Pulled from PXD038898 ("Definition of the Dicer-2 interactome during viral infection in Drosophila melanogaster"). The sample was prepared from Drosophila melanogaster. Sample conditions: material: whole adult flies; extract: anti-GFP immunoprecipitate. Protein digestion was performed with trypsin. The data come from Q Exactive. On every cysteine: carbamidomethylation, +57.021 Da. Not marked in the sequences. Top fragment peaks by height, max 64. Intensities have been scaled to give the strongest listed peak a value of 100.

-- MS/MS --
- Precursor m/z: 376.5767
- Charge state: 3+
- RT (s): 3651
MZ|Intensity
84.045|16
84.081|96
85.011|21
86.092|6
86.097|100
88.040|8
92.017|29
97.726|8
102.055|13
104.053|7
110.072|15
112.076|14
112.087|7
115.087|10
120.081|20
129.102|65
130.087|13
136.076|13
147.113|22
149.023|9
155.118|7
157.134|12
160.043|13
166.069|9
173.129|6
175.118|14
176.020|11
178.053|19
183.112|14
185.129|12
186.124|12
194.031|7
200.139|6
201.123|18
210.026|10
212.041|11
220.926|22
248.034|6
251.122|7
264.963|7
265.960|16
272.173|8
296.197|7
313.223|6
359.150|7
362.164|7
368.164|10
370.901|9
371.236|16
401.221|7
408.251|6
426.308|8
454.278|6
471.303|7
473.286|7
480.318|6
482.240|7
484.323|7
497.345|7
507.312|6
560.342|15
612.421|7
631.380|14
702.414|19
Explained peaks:
y1+: 147.113
y5+: 560.342
y6+: 631.380
y7+: 702.414
y8++: 408.251
b2+: 200.139
b3+: 313.223
b4+: 426.308
b5+: 497.345
y1-H2O+: 129.102
y1-NH3+: 130.087
b2-NH3+: 183.112
b3-NH3+: 296.197
b5-NH3+: 480.318
precursor-NH3+++: 370.901
immonium K-NH3: 84.081
immonium L/I: 86.097
immonium D: 88.040
Candidates, best first: {"KALIAAGKLDK": "99%"}
Calculated mass: 1126.7074 Da; Error: +0.8 ppm; Precursor neutral mass: 1126.708 Da; Residues whose order the peaks leave open: K1-A2, G7-D10